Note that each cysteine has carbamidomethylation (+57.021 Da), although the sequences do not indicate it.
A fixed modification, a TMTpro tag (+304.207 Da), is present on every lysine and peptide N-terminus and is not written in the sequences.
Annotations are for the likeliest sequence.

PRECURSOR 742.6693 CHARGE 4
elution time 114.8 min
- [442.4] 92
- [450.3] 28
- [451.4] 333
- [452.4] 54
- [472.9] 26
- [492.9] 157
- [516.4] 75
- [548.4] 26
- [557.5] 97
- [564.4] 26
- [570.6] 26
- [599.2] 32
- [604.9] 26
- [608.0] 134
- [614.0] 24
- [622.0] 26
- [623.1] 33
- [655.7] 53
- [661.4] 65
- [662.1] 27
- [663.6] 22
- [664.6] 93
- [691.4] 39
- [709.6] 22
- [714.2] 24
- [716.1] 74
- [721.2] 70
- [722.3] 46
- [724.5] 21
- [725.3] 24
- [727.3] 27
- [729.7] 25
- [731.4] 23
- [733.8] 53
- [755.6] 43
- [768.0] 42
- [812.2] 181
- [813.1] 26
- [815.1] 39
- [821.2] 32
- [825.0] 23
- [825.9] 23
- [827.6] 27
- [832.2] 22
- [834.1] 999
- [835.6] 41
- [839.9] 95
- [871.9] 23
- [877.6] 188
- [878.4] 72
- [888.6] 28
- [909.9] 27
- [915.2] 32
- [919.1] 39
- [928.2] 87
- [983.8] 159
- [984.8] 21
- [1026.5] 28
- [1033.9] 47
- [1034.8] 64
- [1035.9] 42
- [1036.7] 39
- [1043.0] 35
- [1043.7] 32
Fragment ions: 451.4 [y1+ +K]; 442.4 [y2++ +K]; 492.9 [y3++ +T]; 557.5 [y4++ +E]; 608.0 [y5++ +T]; 664.6 [y6++ +L]; 877.6 [b14++]; 928.2 [b15++ +T]; 812.2 [b13-H2O++]; 983.8 [b16-H2O++]; 452.4 [y1+ isotope]
Candidate: DMATETDASLSTLLTETKK - confident
Mods: only the fixed ones | Calculated mass: 2966.6304 Da | Precursor mass error: +6.0 ppm | Intensity explained: 35% | From protein: Tudor and KH domain-containing protein (TDRKH, Q9Y2W6) | Species: Homo sapiens | Residues the ladder does not order: D1-L13

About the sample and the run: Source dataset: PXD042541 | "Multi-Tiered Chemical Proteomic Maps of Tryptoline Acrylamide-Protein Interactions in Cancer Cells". Sampled organism(s): Homo sapiens. Experimental condition: strain: Ramos; material: cells. Proteins were digested with trypsin. The fragmentation method was CID. Fragments were measured at unit resolution, so match them within 0.5 m/z.